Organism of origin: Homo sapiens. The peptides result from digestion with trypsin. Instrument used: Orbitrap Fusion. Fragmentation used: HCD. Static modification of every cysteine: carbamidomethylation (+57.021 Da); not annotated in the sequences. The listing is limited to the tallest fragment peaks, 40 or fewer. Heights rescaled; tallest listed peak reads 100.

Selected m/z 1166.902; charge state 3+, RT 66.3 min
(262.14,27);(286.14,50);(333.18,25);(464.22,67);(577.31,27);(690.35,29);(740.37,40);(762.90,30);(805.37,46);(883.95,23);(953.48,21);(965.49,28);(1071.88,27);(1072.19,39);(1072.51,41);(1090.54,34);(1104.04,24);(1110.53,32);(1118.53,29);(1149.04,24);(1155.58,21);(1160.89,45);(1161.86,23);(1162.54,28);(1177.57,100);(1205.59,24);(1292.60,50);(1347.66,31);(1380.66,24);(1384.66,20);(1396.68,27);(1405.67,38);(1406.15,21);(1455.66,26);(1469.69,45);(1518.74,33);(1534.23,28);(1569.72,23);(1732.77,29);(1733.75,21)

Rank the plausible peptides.
GIDFKEDGNILGHKLEYNYN[+0.9840]SHNVYIMADK - secure

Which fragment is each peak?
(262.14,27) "y2+";(286.14,50) "b3+";(333.18,25) "y3+";(464.22,67) "y4+";(577.31,27) "y5+";(690.35,29) "b6+";(740.37,40) "y6+";(762.90,30) "b14++";(805.37,46) "b7+";(883.95,23) "b16++";(953.48,21) "y8+";(965.49,28) "b17++";(1071.88,27) "unknown";(1072.19,39) "unknown";(1072.51,41) "b10-NH3+";(1090.54,34) "y9+";(1104.04,24) "b19++";(1110.53,32) "unknown";(1118.53,29) "unknown";(1149.04,24) "y19++";(1155.58,21) "unknown";(1160.89,45) "precursor-H2O+++";(1161.86,23) "unknown";(1162.54,28) "unknown";(1177.57,100) "y10+";(1205.59,24) "y20++";(1292.60,50) "y11+";(1347.66,31) "y23++";(1380.66,24) "unknown";(1384.66,20) "unknown";(1396.68,27) "b13+";(1405.67,38) "unknown";(1406.15,21) "unknown";(1455.66,26) "y12+";(1469.69,45) "y25++";(1518.74,33) "unknown";(1534.23,28) "unknown";(1569.72,23) "y13+";(1732.77,29) "y14+";(1733.75,21) "unknown"

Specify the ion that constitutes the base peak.
It is y10+ at m/z 1177.57: the last 10 residues (SHNVYIMADK), charge 1+.